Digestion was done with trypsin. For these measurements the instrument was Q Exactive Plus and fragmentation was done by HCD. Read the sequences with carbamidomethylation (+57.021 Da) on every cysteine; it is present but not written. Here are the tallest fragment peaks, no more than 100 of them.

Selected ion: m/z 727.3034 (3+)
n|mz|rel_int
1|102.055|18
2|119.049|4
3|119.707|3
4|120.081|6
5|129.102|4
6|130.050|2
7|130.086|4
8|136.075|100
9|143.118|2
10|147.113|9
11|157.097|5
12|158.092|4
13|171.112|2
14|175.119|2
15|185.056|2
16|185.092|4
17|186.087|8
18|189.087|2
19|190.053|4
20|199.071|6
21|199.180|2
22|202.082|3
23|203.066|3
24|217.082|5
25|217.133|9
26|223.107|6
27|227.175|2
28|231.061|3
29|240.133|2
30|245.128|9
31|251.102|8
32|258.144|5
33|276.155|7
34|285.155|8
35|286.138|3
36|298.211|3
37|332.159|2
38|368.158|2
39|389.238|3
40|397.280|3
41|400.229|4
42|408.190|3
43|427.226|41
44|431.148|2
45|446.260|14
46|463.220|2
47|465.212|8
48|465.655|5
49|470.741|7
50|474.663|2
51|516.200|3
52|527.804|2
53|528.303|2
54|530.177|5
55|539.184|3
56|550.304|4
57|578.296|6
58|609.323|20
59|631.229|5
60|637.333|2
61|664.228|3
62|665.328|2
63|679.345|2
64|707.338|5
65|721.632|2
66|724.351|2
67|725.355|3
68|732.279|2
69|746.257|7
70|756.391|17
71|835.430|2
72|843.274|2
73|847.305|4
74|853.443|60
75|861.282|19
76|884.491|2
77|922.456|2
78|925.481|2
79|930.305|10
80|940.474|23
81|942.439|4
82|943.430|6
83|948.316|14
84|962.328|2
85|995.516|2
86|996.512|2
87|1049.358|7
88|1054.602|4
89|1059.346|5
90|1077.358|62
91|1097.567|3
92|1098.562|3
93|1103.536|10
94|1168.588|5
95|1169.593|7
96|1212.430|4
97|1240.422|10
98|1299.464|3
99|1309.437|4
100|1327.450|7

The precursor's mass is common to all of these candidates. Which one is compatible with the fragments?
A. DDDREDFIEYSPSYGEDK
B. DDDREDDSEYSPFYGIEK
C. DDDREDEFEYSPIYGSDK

Option B. Matches (b and y ions) = 4 for A, 23 for B and 4 for C.

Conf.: 0.99
Assigned peaks:
147.113	y1
276.155	y2
389.238	y3
446.260	y4
609.323	y5
756.391	y6
853.443	y7
427.226	y7²⁺
940.474	y8
470.741	y8²⁺
1103.536	y9
231.061	b2
631.229	b5
746.257	b6
861.282	b7
431.148	b7²⁺
948.316	b8
474.663	b8²⁺
1077.358	b9
539.184	b9²⁺
1240.422	b10
1327.450	b11
664.228	b11²⁺
129.102	y1-H2O
130.086	y1-NH3
258.144	y2-H2O
835.430	y7-H2O
843.274	b7-H2O
930.305	b8-H2O
465.655	b8-H2O²⁺
1059.346	b9-H2O
530.177	b9-H2O²⁺
1309.437	b11-H2O
203.066	a2
1049.358	a9
1212.430	a10
1299.464	a11
721.632	precursor-NH3³⁺
143.118	internal GI-CO
157.097	internal SP-CO
171.112	internal GI
185.092	internal SP
189.087	internal SE-CO
199.071	internal SE-H2O
217.082	internal SE
217.133	internal PF-CO
223.107	internal YS-CO
245.128	internal PF
251.102	internal YS
332.159	internal SPF
368.158	internal FYG
408.190	internal PFY
463.220	internal YGIE
465.212	internal PFYG
516.200	internal DDRE
578.296	internal PFYGI
707.338	internal PFYGIE
102.055	imm(E)
120.081	imm(F)
136.075	imm(Y)